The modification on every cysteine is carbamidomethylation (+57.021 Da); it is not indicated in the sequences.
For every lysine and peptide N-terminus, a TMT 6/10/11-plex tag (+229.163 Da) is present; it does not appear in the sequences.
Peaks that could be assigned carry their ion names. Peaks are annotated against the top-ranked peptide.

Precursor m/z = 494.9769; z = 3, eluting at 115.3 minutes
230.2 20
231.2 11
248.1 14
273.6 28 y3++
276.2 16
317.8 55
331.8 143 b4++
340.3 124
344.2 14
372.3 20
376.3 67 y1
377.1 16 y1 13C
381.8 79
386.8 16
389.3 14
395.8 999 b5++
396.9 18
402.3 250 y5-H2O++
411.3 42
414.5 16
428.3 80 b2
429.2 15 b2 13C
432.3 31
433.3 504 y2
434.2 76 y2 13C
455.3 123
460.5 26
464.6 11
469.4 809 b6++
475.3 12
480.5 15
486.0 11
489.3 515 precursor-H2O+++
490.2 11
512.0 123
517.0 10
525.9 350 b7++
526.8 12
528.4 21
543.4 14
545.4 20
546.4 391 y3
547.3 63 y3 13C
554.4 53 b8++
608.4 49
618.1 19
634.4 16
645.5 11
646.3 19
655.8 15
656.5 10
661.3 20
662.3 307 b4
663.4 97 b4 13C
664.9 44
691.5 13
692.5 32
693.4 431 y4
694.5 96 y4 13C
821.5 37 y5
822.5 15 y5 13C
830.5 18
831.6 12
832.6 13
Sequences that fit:
1. VVPHQFIGK 0.99
Modified residues: only the fixed ones | Precursor error: -2.4 ppm | Cleavages seen: 6 of 8 | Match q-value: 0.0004 | Specificity: one end was not made by the enzyme

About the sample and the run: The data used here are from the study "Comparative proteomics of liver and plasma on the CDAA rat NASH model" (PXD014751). The biological material was derived from Rattus norvegicus. Digestion enzyme: trypsin. The fragmentation method was CID, and the measurements were made on Orbitrap Fusion Lumos. Fragment masses are of low resolution, good to about 0.5 m/z.